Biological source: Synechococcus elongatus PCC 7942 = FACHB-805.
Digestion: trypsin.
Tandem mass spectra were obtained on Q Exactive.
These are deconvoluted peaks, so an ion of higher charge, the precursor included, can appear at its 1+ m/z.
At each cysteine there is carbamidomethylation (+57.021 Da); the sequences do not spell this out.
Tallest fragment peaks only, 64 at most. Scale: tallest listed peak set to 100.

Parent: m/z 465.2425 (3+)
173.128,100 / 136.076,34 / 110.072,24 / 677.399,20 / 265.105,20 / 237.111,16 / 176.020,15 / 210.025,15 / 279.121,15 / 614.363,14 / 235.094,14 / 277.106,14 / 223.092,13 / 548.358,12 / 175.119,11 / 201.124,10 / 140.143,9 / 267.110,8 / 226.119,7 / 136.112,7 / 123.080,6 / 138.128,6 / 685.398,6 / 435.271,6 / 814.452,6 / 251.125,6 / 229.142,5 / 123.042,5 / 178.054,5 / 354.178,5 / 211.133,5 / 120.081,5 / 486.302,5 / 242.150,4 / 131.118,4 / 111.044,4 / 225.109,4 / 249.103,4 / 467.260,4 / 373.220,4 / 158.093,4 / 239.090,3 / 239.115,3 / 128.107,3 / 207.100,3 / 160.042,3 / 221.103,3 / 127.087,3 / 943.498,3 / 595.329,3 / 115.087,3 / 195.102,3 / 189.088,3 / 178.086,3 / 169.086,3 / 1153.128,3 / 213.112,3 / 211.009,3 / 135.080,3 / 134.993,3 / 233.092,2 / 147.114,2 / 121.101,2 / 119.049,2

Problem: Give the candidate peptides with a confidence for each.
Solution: SLYSEHEIFLR, probability 0.99

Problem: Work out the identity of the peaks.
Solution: [(110.072, "imm. H"), (120.081, "imm. F"), (136.076, "imm. Y"), (158.093, "y1-17"), (173.128, "a2"), (175.119, "y1"), (201.124, "b2"), (239.115, "internal EH-28"), (267.110, "internal EH"), (435.271, "y3"), (548.358, "y4"), (677.399, "y5"), (814.452, "y6"), (943.498, "y7")]

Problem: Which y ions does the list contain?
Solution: y1, y3, y4, y5, y6 and y7.

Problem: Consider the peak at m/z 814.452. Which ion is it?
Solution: m/z 814.452 is y6: the last 6 residues (HEIFLR), charge 1+.